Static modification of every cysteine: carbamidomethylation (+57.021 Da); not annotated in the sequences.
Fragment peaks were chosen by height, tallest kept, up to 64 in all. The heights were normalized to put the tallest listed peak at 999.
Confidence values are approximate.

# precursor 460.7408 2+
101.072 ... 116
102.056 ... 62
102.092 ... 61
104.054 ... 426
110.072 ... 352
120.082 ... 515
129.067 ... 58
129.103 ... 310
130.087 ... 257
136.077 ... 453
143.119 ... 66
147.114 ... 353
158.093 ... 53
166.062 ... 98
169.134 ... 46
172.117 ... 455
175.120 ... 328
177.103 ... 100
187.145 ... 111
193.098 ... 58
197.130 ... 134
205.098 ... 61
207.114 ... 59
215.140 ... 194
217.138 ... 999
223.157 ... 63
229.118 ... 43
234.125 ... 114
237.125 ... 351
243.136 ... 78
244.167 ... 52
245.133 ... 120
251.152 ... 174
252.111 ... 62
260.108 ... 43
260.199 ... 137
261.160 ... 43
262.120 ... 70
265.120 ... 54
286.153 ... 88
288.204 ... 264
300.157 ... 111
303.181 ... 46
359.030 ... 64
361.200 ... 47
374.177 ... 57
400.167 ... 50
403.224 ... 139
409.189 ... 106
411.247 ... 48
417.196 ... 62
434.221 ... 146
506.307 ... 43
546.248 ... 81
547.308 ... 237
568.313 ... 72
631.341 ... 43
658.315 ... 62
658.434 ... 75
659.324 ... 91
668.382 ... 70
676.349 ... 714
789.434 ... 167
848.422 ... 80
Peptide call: MIEIMQR
Reliability: 99%
Modifications: none; Formula: C38H69N11O11S2; Intensity explained: 37%; Bond coverage: 6 of 6; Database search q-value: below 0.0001; Protein's organism: Candida albicans; Observed mass: 919.467 Da
Fragment annotation: 175.120 y1, 303.181 y2, 434.221 y3, 547.308 y4, 676.349 y5, 789.434 y6, 245.133 b2, 374.177 b3, 158.093 y1-NH3, 286.153 y2-NH3, 417.196 y3-NH3, 659.324 y5-NH3, 217.138 a2, 101.072 immonium Q, 102.056 immonium E, 104.054 immonium M

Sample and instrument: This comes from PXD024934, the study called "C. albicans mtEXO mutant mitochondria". Source organism: Candida albicans. Recorded for this sample: material: isolated mitochondria; extract: FASP trypsin digest. Digestion was done with trypsin. Instrument and fragmentation method: LTQ Orbitrap Elite, HCD.